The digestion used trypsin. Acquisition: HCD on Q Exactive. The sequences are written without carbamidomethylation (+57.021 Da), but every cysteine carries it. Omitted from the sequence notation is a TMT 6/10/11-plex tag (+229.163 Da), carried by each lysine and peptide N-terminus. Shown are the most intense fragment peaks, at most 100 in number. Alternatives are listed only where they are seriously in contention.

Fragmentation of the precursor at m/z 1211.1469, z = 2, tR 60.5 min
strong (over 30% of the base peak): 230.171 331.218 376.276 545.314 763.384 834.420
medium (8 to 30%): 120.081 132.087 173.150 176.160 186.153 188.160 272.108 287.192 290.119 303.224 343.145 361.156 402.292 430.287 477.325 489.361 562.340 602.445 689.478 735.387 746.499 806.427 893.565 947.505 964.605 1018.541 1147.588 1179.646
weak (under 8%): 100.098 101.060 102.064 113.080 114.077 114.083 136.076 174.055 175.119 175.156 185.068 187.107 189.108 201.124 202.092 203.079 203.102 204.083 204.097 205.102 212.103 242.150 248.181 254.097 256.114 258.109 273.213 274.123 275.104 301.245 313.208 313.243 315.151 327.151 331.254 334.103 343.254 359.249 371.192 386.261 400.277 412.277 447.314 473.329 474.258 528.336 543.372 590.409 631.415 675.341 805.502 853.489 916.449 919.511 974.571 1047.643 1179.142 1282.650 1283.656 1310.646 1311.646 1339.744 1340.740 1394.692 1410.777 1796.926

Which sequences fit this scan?
TVDW(diox)ALAEYM(ox)AFGSLLK
Reliability: very likely, 90%
Next best: none in contention

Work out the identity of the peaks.
376.276 -> y1 | 489.361 -> y2 | 602.445 -> y3 | 689.478 -> y4 | 746.499 -> y5 | 893.565 -> y6 | 964.605 -> y7 | 331.218 -> b1 | 430.287 -> b2 | 545.314 -> b3 | 763.384 -> b4 | 834.420 -> b5 | 947.505 -> b6 | 1018.541 -> b7 | 1147.588 -> b8 | 1310.646 -> b9 | 359.249 -> y1-NH3 | 1047.643 -> y8-CH4SO | 1339.744 -> y10-CH4SO | 1410.777 -> y11-CH4SO | 412.277 -> b2-H2O | 303.224 -> a1 | 402.292 -> a2 | 735.387 -> a4 | 806.427 -> a5 | 919.511 -> a6 | 1282.650 -> a9 | 1179.142 -> parent-CH4SO²⁺ | 201.124 -> int SL | 334.103 -> int DW(diox) | 120.081 -> imm F | 136.076 -> imm Y | 230.171 -> cleaved tag | 1311.646 -> b9 13C

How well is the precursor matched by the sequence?
Calculation gives m/z 1211.1424, hence an error of +3.7 ppm.

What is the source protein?
2-oxoglutarate dehydrogenase complex component E1 (Ogdh, Q60597), residues 650 to 666; number of other genes with the same peptide: 1.

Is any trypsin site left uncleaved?
There are none.